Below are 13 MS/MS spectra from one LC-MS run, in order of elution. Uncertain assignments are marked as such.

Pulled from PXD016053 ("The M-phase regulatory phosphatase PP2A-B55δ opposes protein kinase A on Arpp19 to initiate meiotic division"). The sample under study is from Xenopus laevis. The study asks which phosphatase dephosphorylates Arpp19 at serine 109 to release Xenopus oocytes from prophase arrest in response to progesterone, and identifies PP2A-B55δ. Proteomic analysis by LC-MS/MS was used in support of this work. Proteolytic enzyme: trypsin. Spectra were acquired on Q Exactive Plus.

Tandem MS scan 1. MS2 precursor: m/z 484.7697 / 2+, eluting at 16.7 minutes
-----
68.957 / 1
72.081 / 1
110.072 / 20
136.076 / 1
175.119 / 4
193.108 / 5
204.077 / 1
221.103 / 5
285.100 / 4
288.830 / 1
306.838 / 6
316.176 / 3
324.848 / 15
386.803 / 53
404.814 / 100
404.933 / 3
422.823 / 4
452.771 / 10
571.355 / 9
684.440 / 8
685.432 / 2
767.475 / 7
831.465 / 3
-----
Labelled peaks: 175.119 y1 +R, 571.355 y5, 684.440 y6 +L, 831.465 y7 +M[Oxidation], 285.100 b2 +HM[Oxidation], 767.475 y7-CH4SO, 221.103 b2-CH4SO, 452.771 precursor-CH4SO++, 72.081 Imm-V, 110.072 Imm-H
Candidate sequences:
1) HM[Oxidation]LPTVVR, 99%
Monoisotopic mass: 967.5273 Da

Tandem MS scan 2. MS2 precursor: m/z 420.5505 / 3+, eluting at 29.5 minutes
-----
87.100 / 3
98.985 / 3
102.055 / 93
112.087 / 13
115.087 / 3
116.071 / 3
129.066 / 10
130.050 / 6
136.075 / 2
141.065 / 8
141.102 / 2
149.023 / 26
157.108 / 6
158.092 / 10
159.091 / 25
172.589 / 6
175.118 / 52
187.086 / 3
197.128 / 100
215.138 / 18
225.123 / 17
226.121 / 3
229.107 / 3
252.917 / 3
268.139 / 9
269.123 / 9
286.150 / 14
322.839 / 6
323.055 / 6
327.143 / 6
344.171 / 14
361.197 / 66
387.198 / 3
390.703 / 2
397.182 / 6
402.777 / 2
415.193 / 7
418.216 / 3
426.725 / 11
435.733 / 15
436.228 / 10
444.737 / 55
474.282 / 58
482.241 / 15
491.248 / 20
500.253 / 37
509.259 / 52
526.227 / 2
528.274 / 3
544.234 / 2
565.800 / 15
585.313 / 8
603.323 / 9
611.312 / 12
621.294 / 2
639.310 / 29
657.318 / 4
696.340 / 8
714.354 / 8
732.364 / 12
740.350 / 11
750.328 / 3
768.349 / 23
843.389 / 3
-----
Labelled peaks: 175.118 y1 +R, 361.197 y2 +W, 474.282 y3 +L, 603.323 y4 +E, 732.364 y5 +E, 444.737 y6++ +R, 509.259 y7++ +E, 565.800 y8++ +L, 528.274 b4, 657.318 b5 +E, 157.108 y1-H2O, 158.092 y1-NH3, 344.171 y2-NH3, 172.589 y2-NH3++, 585.313 y4-H2O, 714.354 y5-H2O, 435.733 y6-H2O++, 436.228 y6-NH3++, 500.253 y7-H2O++, 225.123 b2-H2O, 639.310 b5-H2O, 768.349 b6-H2O, 102.055 a1, 215.138 a2, 268.139 int ER-H2O, 286.150 int ER, 397.182 int ERE-H2O, 415.193 int ERE, 544.234 int EREE, 112.087 Imm-R-NH3, 159.091 Imm-W
Candidate sequences:
1) ELEREELWR, 99%
Monoisotopic mass: 1258.6306 Da

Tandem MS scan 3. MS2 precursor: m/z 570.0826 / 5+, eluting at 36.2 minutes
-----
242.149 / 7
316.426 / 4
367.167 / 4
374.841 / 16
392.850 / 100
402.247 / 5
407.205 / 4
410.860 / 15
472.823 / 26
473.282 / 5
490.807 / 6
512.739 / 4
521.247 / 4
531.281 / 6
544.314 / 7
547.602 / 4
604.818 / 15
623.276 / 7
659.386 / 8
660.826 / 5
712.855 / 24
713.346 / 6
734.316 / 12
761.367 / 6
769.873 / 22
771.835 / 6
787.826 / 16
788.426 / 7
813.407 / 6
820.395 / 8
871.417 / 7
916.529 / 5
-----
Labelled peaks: 531.281 y4, 659.386 y5 +K, 788.426 y6 +E, 916.529 y7 +K, 604.818 y9++ +YE, 712.855 y11++ +SE, 769.873 y12++ +N, 820.395 y13++ +T, 242.149 b2 +IQ, 660.826 y10-NH3++, 761.367 y12-NH3++
Candidate sequences:
1) IQEIHDQLETTNSEYEKEKLNER, 90%
Monoisotopic mass: 2845.3730 Da

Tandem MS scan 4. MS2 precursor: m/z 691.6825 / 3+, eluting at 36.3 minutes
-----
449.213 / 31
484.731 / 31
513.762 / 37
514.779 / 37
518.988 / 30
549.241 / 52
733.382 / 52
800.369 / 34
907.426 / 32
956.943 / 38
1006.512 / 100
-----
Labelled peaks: 733.382 y6, 1006.512 y9 +SSV, 549.241 b4, 800.369 b7 +PPG, 449.213 b8++ +P, 484.731 b9++ +A
Candidate sequences:
1) YRNDPPGPAVSSVTQELSR, 90%
Monoisotopic mass: 2072.0287 Da

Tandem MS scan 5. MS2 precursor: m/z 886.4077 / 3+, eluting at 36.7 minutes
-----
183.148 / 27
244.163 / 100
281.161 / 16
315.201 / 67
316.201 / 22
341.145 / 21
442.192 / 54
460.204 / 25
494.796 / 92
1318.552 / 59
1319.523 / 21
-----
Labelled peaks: 244.163 y2 +PK, 315.201 y3 +A, 1318.552 y12, 460.204 b4, 341.145 b3-H2O, 442.192 b4-H2O
Candidate sequences:
1) ETQTPILAQNNEGDEDEEETVAPK, 60%

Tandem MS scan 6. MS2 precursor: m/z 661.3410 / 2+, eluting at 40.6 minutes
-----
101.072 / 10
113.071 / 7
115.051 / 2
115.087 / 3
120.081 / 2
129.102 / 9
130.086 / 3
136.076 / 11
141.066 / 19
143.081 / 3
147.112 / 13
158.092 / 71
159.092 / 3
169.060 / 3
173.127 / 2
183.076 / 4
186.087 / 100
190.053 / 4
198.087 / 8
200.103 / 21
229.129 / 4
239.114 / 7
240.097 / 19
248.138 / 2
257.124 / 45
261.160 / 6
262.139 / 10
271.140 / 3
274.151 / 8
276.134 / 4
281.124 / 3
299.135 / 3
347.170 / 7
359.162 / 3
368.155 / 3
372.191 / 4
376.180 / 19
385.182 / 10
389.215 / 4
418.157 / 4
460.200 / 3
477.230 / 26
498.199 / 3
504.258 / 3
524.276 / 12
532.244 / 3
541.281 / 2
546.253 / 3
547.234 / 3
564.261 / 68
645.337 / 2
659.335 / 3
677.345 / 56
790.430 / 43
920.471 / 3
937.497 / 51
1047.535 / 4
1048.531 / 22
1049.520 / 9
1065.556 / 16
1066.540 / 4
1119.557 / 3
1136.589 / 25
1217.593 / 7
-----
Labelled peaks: 147.112 y1 +K, 262.139 y2 +D, 376.180 y3 +N, 477.230 y4 +T, 564.261 y5 +S, 677.345 y6 +L, 790.430 y7 +L, 937.497 y8 +F, 1065.556 y9 +Q, 1136.589 y10 +A, 186.087 b2 +NA, 257.124 b3 +A, 385.182 b4 +Q, 645.337 b6 +FL, 129.102 y1-H2O, 130.086 y1-NH3, 460.200 y4-NH3, 546.253 y5-H2O, 547.234 y5-NH3, 659.335 y6-H2O, 920.471 y8-NH3, 1047.535 y9-H2O, 1048.531 y9-NH3, 524.276 y9-H2O++, 1119.557 y10-NH3, 169.060 b2-NH3, 239.114 b3-H2O, 240.097 b3-NH3, 368.155 b4-NH3, 158.092 a2, 229.129 a3, 115.087 int AA-CO, 143.081 int AA, 200.103 int AQ, 248.138 int QF-CO, 261.160 int FL, 271.140 int AAQ, 276.134 int QF, 347.170 int AQF, 389.215 int QFL, 418.157 int STND, 101.072 Imm-Q, 120.081 Imm-F
Candidate sequences:
1) NAAQFLLSTNDK, 99%
Monoisotopic mass: 1320.6674 Da

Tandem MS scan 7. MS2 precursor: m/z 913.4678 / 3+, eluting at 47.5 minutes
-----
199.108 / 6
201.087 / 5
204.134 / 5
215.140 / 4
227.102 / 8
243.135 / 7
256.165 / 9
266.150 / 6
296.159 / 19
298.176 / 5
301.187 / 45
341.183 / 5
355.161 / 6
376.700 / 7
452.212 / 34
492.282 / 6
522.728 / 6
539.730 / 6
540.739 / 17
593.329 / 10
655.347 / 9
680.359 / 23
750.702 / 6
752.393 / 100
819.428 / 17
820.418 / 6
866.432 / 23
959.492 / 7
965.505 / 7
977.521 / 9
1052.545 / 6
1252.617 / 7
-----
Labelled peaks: 204.134 y2 +GK, 301.187 y3 +P, 655.347 y6 +PEQ, 752.393 y7 +P, 376.700 y7++, 866.432 y8 +N, 965.505 y9 +V, 1052.545 y10 +S, 1252.617 y12 +AE, 256.165 b3 +AAL, 680.359 b7, 977.521 b10 +PVT, 199.108 int PT, 201.087 int AE, 215.140 int LE-CO, 227.102 int EP, 243.135 int LE, 296.159 int PPT, 298.176 int TPV, 355.161 int PEQ, 452.212 int PPEQ, 492.282 int PPTPV, 593.329 int PPTPVT
Candidate sequences:
1) AALEPPTPVTPEPSVAESVNPPEQPGK, 90%
Monoisotopic mass: 2737.3810 Da

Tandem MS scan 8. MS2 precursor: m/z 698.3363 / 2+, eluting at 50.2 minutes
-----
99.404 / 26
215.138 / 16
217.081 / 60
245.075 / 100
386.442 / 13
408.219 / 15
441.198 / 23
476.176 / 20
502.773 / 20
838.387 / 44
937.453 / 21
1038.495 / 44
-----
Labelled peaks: 408.219 y3 +FNK, 838.387 y7, 937.453 y8 +V, 1038.495 y9 +T, 245.075 b2 +DE, 441.198 b4-H2O, 217.081 a2, 215.138 int IT
Candidate sequences:
1) DEITVDSLDFNK, 90%
Monoisotopic mass: 1394.6565 Da

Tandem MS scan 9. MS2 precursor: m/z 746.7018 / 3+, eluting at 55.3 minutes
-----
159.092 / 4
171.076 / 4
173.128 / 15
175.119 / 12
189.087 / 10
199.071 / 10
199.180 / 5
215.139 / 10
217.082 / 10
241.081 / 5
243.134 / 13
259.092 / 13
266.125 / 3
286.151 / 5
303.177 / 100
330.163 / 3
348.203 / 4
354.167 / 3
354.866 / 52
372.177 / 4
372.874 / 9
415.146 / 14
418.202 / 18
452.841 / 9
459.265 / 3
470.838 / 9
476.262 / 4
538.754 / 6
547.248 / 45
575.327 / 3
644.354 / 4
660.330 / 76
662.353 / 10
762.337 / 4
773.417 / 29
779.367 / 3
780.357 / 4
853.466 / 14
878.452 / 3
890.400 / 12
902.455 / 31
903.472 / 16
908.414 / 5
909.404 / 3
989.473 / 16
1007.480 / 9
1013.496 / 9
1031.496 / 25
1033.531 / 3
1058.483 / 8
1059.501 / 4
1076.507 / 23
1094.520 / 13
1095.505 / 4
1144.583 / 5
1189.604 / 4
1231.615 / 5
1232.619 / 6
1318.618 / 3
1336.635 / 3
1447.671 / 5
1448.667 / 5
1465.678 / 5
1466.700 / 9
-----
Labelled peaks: 175.119 y1 +R, 303.177 y2 +Q, 418.202 y3 +D, 547.248 y4 +E, 660.330 y5 +L, 773.417 y6 +I, 902.455 y7 +E, 1031.496 y8 +E, 1144.583 y9 +I, 1231.615 y10 +S, 903.472 y15++, 217.082 b2 +ES, 780.357 b7, 908.414 b8 +Q, 1007.480 b9 +V, 1094.520 b10 +S, 1336.635 b12 +IE, 1465.678 b13 +E, 286.151 y2-NH3, 1013.496 y8-H2O, 199.071 b2-H2O, 415.146 b4-H2O, 762.337 b7-H2O, 890.400 b8-H2O, 989.473 b9-H2O, 1076.507 b10-H2O, 538.754 b10-H2O++, 1318.618 b12-H2O, 1447.671 b13-H2O, 1448.667 b13-NH3, 189.087 a2, 215.139 int IE-CO, 241.081 int EE-H2O, 243.134 int IE, 259.092 int EE, 266.125 int HQ, 348.203 int PLH, 354.167 int IEE-H2O, 372.177 int IEE, 476.262 int PLHQ, 575.327 int PLHQV, 1232.619 y10 iso1
Candidate sequences:
1) ESDTPLHQVSIEEILEDQR, 99%
Monoisotopic mass: 2237.0812 Da

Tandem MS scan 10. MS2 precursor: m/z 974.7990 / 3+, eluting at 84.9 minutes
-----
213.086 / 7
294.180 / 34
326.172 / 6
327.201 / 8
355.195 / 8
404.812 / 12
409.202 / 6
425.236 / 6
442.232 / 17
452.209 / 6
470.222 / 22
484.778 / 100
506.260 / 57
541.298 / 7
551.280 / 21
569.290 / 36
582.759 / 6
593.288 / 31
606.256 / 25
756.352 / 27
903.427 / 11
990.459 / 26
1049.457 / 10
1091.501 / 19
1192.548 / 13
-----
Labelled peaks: 294.180 y2 +FK, 409.202 y3 +D, 506.260 y4 +P, 593.288 y5 +S, 756.352 y6 +Y, 903.427 y7 +F, 452.209 y7++, 990.459 y8 +S, 1091.501 y9 +T, 1192.548 y10 +T, 470.222 b5, 569.290 b6 +V, 551.280 b6-H2O, 541.298 a6, 213.086 int PD, 355.195 int SGPI, 606.256 int PVMYD
Candidate sequences:
1) DSGPIVPVMYDLGSADLTTSFYSPDFK, 90%
Monoisotopic mass: 2921.3681 Da

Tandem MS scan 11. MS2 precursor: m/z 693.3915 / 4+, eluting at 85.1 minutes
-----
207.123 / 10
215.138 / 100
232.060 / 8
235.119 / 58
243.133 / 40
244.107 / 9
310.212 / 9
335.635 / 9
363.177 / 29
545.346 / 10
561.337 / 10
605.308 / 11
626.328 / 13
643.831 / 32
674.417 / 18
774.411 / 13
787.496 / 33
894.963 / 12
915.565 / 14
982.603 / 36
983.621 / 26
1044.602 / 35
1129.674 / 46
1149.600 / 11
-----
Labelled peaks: 545.346 y4, 982.603 y8, 1129.674 y9 +F, 243.133 b2 +LE, 605.308 b5 +PHQ, 894.963 b15++, 215.138 a2, 207.123 int PH-CO, 235.119 int PH, 310.212 int PVI, 363.177 int PHQ
Candidate sequences:
1) LEPHQIQGLDFIHIFPVIQWLVK, 60%

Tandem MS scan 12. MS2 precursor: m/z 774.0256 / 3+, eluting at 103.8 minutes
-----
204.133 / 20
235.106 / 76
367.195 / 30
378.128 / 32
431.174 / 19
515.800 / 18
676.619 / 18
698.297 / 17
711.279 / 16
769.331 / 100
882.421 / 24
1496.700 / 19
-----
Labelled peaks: 204.133 y2 +GK, 367.195 y3 +Y, 698.297 y6 +SED, 769.331 y7 +A, 882.421 y8 +L, 1496.700 y14, 378.128 b3 +DFD, 711.279 b5 +FW, 235.106 a2, 431.174 int SEVD
Candidate sequences:
1) DFDFWLSEVDALLASEDYGK, 90%
Monoisotopic mass: 2319.0583 Da

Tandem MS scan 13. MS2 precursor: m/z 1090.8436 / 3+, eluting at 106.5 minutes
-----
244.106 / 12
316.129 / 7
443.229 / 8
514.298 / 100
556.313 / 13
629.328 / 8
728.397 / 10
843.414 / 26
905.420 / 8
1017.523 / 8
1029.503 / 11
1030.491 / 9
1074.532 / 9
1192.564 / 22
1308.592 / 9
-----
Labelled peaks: 514.298 y4, 629.328 y5 +D, 728.397 y6 +V, 843.414 y7 +D, 1029.503 y8 +W, 1192.564 y9 +Y, 1017.523 b9, 1074.532 b10 +G, 316.129 b3-NH3, 244.106 int GW, 443.229 int PPTF, 556.313 int PPTFI
Candidate sequences:
1) QGFEPPTFIGWFLGWEADYWDVDPLER, 90%
Monoisotopic mass: 3269.5135 Da